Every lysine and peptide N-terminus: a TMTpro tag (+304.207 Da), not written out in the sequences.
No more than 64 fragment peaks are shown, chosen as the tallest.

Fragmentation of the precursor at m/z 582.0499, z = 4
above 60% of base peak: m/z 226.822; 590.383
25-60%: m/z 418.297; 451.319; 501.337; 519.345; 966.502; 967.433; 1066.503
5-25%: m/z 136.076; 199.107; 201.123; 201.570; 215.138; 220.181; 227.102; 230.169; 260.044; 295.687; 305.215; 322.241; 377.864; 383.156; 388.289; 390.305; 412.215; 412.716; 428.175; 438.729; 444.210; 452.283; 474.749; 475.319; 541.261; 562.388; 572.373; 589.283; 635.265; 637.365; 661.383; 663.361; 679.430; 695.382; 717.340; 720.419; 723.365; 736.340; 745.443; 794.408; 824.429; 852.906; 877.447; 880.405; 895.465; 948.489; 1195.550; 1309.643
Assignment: LTAPESNLEVSYQNYHR (confidence 99%)
Molecular formula: C96[13C]7H158N26[15N]2O33; Calculated monoisotopic mass: 2324.1722 Da; Precursor mass error: -0.7 ppm; Explained intensity: 45%; Backbone bonds with an ion: 9 of 16; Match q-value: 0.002; Neutral mass: 2324.170 Da; Residues whose order the peaks leave open: P4-L8, N14-R17
Identified fragments: 590.383 [b(3)], 967.433 [y(7)], 519.345 [b(2)], 501.337 [b(2)-18], 418.297 [b(1)], 1066.503 [y(8)], 589.283 [y(4)], 136.076 [imm Y], 717.340 [y(5)], 880.405 [y(6)], 305.215 [tag ion], 444.210 [int. ESNL], 1195.550 [y(9)], 572.373 [b(3)-18], 562.388 [a(3)], 428.175 [int. PESN], 541.261 [int. PESNL], 390.305 [a(1)]

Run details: Protease for the digest: trypsin. Data were collected on Orbitrap Fusion Lumos.